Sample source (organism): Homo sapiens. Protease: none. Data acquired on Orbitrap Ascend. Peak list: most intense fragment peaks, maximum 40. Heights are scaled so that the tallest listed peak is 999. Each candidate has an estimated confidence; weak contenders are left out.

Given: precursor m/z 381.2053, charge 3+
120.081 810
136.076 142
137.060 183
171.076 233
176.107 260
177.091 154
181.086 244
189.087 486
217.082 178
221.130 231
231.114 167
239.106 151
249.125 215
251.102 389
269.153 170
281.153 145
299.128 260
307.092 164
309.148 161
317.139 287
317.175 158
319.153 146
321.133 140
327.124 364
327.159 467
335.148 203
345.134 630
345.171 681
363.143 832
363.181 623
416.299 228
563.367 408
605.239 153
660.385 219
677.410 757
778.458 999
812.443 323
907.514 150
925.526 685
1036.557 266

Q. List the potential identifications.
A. {"SEFTNFKRI": "99%"}

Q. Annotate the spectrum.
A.
120.08,F immonium
189.09,a2
217.08,b2
416.30,y3
563.37,y4
660.39,y5-NH3
677.41,y5
778.46,y6
907.51,y7-H2O
925.53,y7
1036.56,y8-H2O